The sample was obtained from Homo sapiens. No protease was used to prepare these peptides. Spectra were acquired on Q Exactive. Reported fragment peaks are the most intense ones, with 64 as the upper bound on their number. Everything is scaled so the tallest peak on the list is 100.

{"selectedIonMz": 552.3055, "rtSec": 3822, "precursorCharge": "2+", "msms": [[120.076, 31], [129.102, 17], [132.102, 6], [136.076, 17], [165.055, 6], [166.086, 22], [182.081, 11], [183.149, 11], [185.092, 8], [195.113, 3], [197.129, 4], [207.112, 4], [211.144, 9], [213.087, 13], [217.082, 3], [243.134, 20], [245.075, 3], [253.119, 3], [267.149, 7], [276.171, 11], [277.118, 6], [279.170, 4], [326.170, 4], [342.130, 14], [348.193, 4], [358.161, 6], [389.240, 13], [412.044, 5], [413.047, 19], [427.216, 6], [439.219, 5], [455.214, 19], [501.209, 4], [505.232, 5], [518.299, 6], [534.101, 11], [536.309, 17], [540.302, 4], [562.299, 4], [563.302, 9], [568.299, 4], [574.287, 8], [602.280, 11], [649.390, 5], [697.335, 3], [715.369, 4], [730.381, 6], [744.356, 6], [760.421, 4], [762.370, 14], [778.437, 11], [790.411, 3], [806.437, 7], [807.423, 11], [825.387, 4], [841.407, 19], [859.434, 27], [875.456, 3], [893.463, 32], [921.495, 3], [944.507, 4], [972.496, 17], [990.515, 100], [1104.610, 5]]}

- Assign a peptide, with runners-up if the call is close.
  LPDEIFKEL
Match confidence: 99%

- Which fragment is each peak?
  - y1 +L, 132.102
- y3 +KE, 389.240
- y4 +F, 536.309
- y5 +I, 649.390
- y6 +E, 778.437
- y7 +D, 893.463
- y8 +P, 990.515
- b2 +LP, 211.144
- b3 +D, 326.170
- b4 +E, 455.214
- b5 +I, 568.299
- b6 +F, 715.369
- b8 +KE, 972.496
- y2-H2O, 243.134
- y4-H2O, 518.299
- y6-H2O, 760.421
- y7-H2O, 875.456
- a2, 183.149
- a4, 427.216
- a5, 540.302
- a8, 944.507
- internal PD-CO, 185.092
- internal PD, 213.087
- internal DE-CO, 217.082
- internal DE, 245.075
- internal FK, 276.171
- internal PDE, 342.130
- internal DEI, 358.161
- internal DEIF, 505.232
- internal PDEIF, 602.280
- internal PDEIFK, 730.381

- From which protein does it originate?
  Otoancorin (OTOA, Q7RTW8), residues 1059 to 1067.